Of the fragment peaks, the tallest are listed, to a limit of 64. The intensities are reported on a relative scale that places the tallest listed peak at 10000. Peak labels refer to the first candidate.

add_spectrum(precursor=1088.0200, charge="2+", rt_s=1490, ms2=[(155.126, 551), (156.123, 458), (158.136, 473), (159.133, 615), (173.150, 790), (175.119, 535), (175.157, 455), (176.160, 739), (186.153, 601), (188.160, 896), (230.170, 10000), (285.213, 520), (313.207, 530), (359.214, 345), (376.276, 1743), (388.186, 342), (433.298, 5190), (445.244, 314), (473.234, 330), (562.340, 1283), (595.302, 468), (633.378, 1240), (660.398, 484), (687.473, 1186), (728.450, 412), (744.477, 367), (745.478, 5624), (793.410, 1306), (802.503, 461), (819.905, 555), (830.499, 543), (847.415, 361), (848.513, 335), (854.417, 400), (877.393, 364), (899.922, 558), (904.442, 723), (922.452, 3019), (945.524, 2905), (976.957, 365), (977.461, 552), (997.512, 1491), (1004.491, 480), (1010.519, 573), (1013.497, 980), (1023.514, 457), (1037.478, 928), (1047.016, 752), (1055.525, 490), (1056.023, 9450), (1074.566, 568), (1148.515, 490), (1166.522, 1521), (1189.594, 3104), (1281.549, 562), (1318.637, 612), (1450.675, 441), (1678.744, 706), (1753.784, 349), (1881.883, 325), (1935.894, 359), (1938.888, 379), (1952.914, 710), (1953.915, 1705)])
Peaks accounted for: 376.276 [y1]; 433.298 [y2]; 562.340 [y3]; 633.378 [y4]; 793.410 [y5]; 922.452 [y6]; 1037.478 [y7]; 1166.522 [y8]; 1281.549 [y9]; 819.905 [y10 2+]; 899.922 [y11 2+]; 904.442 [y6-H2O]; 1148.515 [y8-H2O]; 830.499 [b3-CH4SO]; 945.524 [b4-CH4SO]; 1074.566 [b5-CH4SO]; 1189.594 [b6-CH4SO]; 1318.637 [b7-CH4SO]; 1678.744 [b10-CH4SO]; 1056.023 [precursor-CH4SO 2+]; 230.170 [whole tag]
Peptide candidates:
1) [TMT6plex]-M[Oxidation]C[Carbamidomethyl]K[TMT6plex]DEDEC[Carbamidomethyl]AEGK[TMT6plex] (0.99)
Elemental formula: C79[13C]12H150N19[15N]3O32S3; Monoisotopic mass: 2174.0262 Da; Precursor error: -0.4 ppm; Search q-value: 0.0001; Species: Mus musculus; Observed mass: 2174.025 Da

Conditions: The sample originates from Mus musculus. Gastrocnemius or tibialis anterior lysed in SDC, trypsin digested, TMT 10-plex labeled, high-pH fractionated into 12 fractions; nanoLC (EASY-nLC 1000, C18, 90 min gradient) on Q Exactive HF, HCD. Experimental condition: material: skeletal muscle. Proteins were proteolysed with trypsin. The data come from Q Exactive HF.